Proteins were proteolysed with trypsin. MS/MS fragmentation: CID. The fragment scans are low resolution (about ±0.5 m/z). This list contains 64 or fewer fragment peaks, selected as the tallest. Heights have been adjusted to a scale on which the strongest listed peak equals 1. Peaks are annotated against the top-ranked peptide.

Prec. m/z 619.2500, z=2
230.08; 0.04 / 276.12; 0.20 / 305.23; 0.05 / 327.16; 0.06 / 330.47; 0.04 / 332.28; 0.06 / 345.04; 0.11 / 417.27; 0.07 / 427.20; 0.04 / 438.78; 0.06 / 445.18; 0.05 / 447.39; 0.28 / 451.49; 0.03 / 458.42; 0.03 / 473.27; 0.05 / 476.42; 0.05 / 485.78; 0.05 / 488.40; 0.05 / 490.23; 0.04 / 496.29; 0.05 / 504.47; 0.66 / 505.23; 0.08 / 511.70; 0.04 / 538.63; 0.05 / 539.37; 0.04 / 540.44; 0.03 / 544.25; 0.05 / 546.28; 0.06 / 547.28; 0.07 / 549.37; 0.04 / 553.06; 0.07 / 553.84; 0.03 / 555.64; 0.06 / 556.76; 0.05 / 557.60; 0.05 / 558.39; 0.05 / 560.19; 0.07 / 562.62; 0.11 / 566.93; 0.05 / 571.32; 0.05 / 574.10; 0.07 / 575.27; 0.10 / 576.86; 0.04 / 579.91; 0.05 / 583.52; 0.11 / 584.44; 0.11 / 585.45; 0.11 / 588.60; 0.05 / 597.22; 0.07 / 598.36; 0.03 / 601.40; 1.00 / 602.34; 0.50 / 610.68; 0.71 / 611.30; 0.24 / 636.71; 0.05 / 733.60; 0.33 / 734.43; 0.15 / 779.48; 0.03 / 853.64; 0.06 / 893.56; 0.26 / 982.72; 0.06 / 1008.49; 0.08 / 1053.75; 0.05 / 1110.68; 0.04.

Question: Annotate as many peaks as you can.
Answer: b3-H2O = 327.16 | y3 = 332.28 | b3 = 345.04 | y8 2+ = 447.39 | y5-H2O = 458.42 | y5 = 476.42 | y10 2+ = 562.62 | b5-H2O = 584.44 | p-H2O 2+ = 610.68 | y7 = 733.60 | y7 isotope = 734.43 | y8 = 893.56 | y9 = 1008.49

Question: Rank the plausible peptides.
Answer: NDDC[+57.0215]PC[+57.0215]GSGKK
How sure: 0.99
Next best: none found

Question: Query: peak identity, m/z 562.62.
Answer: It is y10 2+ at m/z 562.62: the last 10 residues (DDCPCGSGKK), charge 2+.

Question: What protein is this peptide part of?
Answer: Protein translocase subunit SecA 1 (secA1, A6QF62), residues 826 to 836.